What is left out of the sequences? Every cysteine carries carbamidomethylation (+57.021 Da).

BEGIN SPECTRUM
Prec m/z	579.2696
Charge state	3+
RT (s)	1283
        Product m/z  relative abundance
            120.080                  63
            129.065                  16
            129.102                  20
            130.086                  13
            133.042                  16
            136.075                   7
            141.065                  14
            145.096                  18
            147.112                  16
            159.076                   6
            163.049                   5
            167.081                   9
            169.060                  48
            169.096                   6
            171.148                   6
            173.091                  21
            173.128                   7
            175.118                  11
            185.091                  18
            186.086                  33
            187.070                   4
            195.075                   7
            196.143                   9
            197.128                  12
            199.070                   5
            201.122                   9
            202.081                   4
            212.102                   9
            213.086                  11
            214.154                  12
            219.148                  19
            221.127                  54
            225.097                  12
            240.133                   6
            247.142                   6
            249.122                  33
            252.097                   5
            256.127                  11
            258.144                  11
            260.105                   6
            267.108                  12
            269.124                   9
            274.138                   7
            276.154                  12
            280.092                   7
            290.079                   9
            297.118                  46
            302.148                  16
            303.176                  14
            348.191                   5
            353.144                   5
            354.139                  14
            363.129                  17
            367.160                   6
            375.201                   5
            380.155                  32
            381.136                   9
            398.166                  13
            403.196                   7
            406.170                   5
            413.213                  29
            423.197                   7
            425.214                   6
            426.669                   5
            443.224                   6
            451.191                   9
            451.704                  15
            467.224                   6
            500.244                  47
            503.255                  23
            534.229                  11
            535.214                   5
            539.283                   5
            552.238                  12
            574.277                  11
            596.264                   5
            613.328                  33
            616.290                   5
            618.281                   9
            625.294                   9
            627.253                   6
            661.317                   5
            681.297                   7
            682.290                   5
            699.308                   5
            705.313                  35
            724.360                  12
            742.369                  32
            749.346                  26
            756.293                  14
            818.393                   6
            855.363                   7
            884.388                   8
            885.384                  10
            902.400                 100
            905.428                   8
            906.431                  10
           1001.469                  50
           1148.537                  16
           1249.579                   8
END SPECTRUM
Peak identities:
- y(1), 147.112
- y(2), 276.154
- y(3), 413.213
- y(4), 500.244
- y(5), 613.328
- y(6), 742.369
- y(7), 902.400
- y(7)++, 451.704
- y(8), 1001.469
- y(9), 1148.537
- y(10), 1249.579
- y(10)++, 625.294
- b(2), 187.070
- y(1)-H2O, 129.102
- y(1)-NH3, 130.086
- y(2)-H2O, 258.144
- y(6)-H2O, 724.360
- y(7)-H2O, 884.388
- y(10)-H2O++, 616.290
- b(2)-H2O, 169.060
- b(3)-H2O, 297.118
- b(4)-H2O, 398.166
- a(2), 159.076
- int. TA-CO, 145.096
- int. TA, 173.091
- int. LS-CO, 173.128
- int. GQ, 186.086
- int. LS, 201.122
- int. FV-CO, 219.148
- int. TF-CO, 221.127
- int. SH, 225.097
- int. FV, 247.142
- int. TF, 249.122
- int. TAT-H2O, 256.127
- int. VC, 260.105
- int. HE, 267.108
- int. TAT, 274.138
- int. CE, 290.079
- int. TFV, 348.191
- int. SHE, 354.139
- int. ELSH, 467.224
- immonium F, 120.080
- immonium C(cam), 133.042
Call: EGQTATFVCELSHEK
Estimated confidence: very high
Formula: C73H114N20O27S; Intensity explained: 62%

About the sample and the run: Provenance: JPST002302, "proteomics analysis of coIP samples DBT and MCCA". The analysed material came from Mus musculus. Experimental condition: genotype: wild type; treatment: anti-DBT antibody pull-down. Digestion enzyme: trypsin. Acquisition: HCD on Q Exactive.